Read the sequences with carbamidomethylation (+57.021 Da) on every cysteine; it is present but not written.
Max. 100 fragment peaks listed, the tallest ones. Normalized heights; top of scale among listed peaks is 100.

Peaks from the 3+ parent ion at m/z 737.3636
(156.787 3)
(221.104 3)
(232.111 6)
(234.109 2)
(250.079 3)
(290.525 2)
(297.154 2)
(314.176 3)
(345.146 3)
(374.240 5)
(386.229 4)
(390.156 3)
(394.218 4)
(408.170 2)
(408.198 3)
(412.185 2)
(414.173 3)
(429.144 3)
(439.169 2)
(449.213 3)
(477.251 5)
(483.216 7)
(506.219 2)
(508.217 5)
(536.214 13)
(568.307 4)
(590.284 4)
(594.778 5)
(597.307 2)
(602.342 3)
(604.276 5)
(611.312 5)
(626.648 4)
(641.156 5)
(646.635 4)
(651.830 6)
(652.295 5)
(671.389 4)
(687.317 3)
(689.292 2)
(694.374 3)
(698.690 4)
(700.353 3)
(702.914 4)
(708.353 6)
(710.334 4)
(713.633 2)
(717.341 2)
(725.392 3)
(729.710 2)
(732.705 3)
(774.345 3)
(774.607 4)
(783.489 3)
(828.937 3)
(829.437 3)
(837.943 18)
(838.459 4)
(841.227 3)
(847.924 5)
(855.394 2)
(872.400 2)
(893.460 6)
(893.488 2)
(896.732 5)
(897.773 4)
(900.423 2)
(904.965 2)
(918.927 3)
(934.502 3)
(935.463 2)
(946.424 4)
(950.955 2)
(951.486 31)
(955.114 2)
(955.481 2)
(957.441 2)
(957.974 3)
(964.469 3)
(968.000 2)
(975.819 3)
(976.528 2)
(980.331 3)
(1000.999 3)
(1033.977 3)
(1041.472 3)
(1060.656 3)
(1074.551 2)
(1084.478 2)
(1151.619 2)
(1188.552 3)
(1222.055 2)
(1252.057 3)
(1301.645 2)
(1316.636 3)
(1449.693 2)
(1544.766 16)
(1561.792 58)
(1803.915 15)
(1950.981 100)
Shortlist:
1) CVFELPAENAKPHDVEINK: 0.90
Modified residues: only the fixed ones
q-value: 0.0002
Measured neutral mass: 2209.069 Da
What each peak is: 232.11 a2; 374.24 y3; 449.21 internal-PHDV; 483.22 internal-PAENA; 508.22 a4; 536.21 b4; 602.34 y5; 611.31 internal-PAENAK; 700.35 y6-NH3; 828.94 y15-H2O²⁺; 829.44 y15-NH3²⁺; 837.94 y15²⁺; 893.46 y16-H2O²⁺; 918.93 b16²⁺; 946.42 b8; 951.49 y8; 1544.77 y14-NH3; 1561.79 y14; 1803.92 y16; 1950.98 y17

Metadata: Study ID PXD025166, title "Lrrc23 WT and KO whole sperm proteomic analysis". Material from Mus musculus was analysed. The sample: material: sperm; genotype: wild type; extract: urea lysate, trypsin digest. The digest was prepared with trypsin. Which instrument? timsTOF Pro.